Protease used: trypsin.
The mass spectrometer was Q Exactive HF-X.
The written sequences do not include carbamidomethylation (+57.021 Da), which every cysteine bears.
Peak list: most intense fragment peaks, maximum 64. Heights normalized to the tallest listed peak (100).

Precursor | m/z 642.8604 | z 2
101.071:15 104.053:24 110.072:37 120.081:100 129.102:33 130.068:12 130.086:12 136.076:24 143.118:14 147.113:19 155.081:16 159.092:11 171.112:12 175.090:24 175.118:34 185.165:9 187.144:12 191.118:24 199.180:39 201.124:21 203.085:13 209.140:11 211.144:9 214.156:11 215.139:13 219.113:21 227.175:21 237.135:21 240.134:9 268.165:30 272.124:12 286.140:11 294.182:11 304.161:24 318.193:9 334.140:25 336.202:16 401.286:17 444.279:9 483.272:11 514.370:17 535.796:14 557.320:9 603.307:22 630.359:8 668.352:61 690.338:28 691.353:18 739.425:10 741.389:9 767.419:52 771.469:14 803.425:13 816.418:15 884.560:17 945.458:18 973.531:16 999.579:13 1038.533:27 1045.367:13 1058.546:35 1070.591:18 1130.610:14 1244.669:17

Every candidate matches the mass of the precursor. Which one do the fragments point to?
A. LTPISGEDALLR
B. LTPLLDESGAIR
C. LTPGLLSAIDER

Option C. For the b and y ions, the match counts are 6 for A, 5 for B and 9 for C.

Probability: 0.99
Annotated peaks: 175.12 is y1+, 187.14 is a2+, 215.14 is b2+, 294.18 is b3-H2O+, 304.16 is y2+, 535.80 is y10++, 603.31 is y5+, 690.34 is y6+, 803.43 is y7+, 973.53 is y9+, 1070.59 is y10+
Probably co-isolated: MAESEHNMDLEQILIR [z=3] - 203.09 is b2+, 401.29 is y3+, 514.37 is y4+, 771.47 is y6+, 884.56 is y7+, 999.58 is y8+, 1045.37 is b9+, 1244.67 is y10+